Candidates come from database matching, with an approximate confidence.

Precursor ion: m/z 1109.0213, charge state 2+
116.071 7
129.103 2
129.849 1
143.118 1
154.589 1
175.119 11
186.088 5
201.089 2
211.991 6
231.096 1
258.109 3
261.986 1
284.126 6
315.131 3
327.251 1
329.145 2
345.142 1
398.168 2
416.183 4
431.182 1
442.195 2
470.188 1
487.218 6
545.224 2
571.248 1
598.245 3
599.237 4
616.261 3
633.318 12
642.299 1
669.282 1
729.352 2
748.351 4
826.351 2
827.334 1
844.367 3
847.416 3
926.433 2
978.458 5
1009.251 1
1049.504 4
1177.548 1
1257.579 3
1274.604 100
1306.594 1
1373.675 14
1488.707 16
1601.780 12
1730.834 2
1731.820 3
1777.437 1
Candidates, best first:
* ASE(me)NAEIDVPQAMVDTELDR (confidence 85%)
Modifications: methylation on E3
Elemental formula: C91H149N25O37S
Precursor mass error: +0.6 ppm
Intensity explained: 86%
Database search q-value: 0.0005
Precursor neutral mass: 2216.028 Da
Order not fixed by the main ion series: A1-N4, T16-D19
Assignments:
| m/z | ion |
|---|---|
| 1274.604 | y11+ |
| 1488.707 | y13+ |
| 1373.675 | y12+ |
| 633.318 | y5+ |
| 1601.780 | y14+ |
| 175.119 | y1+ |
| 284.126 | b3-H2O+ |
| 487.218 | b5+ |
| 978.458 | y8+ |
| 186.088 | int(NA) |
| 748.351 | y6+ |
| 1049.504 | y9+ |
| 416.183 | b4+ |
| 599.237 | b6-NH3+ |
| 315.131 | int(NAE) |
| 258.109 | int(E(me)N) |
| 616.261 | b6+ |
| 847.416 | y7+ |
| 844.367 | b8+ |
| 1257.579 | y11-NH3+ |
| 598.245 | b6-H2O+ |
| 1730.834 | y15+ |
| 329.145 | int(E(me)NA) |
| 826.351 | b8-H2O+ |
| 729.352 | b7+ |
| 201.089 | int(AE) |
| 398.168 | b4-H2O+ |
| 470.188 | b5-NH3+ |
| 827.334 | b8-NH3+ |
| 1177.548 | y10+ |
| 231.096 | int(SE(me)) |
| 345.142 | int(SE(me)N) |

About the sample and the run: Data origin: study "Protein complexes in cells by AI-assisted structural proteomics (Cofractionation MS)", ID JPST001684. Organism(s): Bacillus subtilis subsp. subtilis str. 168. B. subtilis 168 cells crosslinked in cell with DSSO or untreated, lysed, native size-exclusion co-fractionation, trypsin digestion, C18 cleanup; label-free LC-MS/MS on Q Exactive HF with Ultimate 3000, 90 min gradient; MaxQuant peak lists. Sample conditions: strain: 168. Digestion: trypsin.